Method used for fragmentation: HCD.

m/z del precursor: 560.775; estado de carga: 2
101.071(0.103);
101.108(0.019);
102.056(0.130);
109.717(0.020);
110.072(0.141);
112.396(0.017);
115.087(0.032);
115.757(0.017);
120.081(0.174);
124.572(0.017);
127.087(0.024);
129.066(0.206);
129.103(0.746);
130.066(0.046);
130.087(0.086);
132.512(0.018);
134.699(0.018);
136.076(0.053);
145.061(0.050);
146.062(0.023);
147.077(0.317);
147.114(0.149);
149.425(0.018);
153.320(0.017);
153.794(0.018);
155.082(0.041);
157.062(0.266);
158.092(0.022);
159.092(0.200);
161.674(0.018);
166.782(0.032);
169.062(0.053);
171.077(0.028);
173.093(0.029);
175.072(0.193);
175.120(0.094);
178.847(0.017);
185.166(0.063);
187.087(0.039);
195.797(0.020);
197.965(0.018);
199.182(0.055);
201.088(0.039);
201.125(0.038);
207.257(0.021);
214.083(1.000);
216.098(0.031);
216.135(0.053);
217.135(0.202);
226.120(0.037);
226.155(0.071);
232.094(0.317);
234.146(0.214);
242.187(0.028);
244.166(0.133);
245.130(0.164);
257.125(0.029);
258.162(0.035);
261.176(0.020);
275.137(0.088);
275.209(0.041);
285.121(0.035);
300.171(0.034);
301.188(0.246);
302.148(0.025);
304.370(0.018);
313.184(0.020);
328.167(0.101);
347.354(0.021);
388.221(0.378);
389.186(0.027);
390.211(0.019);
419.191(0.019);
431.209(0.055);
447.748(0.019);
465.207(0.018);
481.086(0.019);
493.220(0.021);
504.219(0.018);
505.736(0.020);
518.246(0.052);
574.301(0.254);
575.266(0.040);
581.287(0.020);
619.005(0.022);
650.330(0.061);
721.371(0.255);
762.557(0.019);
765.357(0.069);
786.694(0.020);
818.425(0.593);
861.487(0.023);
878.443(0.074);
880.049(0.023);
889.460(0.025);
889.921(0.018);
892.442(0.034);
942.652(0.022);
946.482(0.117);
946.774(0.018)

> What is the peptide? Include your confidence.
SSGAPFWSGPK
Match probability: 99%

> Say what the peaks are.
147.114: y1 +K; 244.166: y2 +P; 301.188: y3 +G; 388.221: y4 +S; 574.301: y5 +W; 721.371: y6 +F; 818.425: y7 +P; 889.460: y8 +A; 946.482: y9 +G; 175.072: b2 +SS; 232.094: b3 +G; 129.103: y1-H2O; 130.087: y1-NH3; 226.155: y2-H2O; 157.062: b2-H2O; 214.083: b3-H2O; 285.121: b4-H2O; 147.077: a2; 101.071: internal GA-CO; 127.087: internal GP-CO; 129.066: internal GA; 145.061: internal SG; 155.082: internal GP; 216.098: internal SGA; 217.135: internal PF-CO; 226.120: internal GAP; 245.130: internal PF; 431.209: internal PFW; 518.246: internal PFWS; 575.266: internal PFWSG; 101.108: immonium K; 120.081: immonium F; 159.092: immonium W

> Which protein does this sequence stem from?
Ubiquitin-like modifier-activating enzyme 1 (UBA1, P22314), residues 736 to 746.

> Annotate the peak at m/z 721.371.
The ion observed at m/z 721.371 is y6. It represents the last 6 residues (FWSGPK), charge 1+.

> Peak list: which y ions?
y1, y2, y3, y4, y5, y6, y7, y8 and y9.